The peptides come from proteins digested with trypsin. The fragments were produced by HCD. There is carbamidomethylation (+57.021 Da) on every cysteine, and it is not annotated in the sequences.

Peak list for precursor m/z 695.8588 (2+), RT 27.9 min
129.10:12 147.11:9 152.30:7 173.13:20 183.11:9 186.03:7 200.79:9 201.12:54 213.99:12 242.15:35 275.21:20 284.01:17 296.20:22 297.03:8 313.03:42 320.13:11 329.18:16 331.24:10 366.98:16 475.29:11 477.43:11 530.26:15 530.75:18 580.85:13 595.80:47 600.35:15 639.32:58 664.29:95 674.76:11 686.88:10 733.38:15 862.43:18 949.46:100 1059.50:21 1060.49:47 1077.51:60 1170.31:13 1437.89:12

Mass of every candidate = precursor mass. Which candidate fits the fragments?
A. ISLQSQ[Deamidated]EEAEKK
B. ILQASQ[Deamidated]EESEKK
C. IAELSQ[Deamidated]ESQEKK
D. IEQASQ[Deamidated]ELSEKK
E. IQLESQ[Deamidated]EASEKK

Candidate A.

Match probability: 0.90
Interpreted peaks: y1-H2O at 129.10, y1 at 147.11, a2 at 173.13, b2-H2O at 183.11, b2 at 201.12, int LQ at 242.15, y2 at 275.21, b3-H2O at 296.20, int SLQ at 329.18, y4 at 475.29, y9-H2O(2+) at 530.26, y9-NH3(2+) at 530.75, y10(2+) at 595.80, y11(2+) at 639.32, y6 at 733.38, y7 at 862.43, y8 at 949.46, y9-H2O at 1059.50, y9-NH3 at 1060.49, y9 at 1077.51